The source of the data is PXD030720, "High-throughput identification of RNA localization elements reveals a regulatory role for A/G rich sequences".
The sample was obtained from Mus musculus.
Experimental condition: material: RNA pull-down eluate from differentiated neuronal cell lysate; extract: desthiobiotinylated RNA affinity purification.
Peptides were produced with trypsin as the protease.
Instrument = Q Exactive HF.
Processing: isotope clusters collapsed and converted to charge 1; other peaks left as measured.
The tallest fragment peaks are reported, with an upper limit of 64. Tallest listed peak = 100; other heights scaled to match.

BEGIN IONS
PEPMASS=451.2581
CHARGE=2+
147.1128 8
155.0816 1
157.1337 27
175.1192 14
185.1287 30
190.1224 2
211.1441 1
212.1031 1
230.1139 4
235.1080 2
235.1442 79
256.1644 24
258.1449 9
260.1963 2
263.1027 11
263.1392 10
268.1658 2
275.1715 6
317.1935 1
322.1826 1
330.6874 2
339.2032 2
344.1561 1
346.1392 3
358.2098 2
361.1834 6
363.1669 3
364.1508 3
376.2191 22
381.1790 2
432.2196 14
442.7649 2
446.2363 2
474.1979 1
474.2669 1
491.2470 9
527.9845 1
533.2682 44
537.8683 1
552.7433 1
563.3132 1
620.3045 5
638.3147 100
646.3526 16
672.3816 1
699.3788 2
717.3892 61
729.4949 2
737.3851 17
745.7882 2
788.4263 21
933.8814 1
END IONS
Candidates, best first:
#1 LAALTAADR, 0.99
PTMs: none | Elemental formula: C38H68N12O13 | Monoisotopic mass: 900.5029 Da | Bond coverage: 7 of 8 | Source protein: Carnitine O-palmitoyltransferase 1, liver isoform (Cpt1a, P97742) | Residues: 380-388 | Precursor neutral mass: 900.502 Da
Matched peaks:
175.1192  y1+
361.1834  y3+
432.2196  y4+
533.2682  y5+
646.3526  y6+
717.3892  y7+
788.4263  y8+
185.1287  b2+
256.1644  b3+
344.1561  y3-NH3+
699.3788  y7-H2O+
157.1337  a2+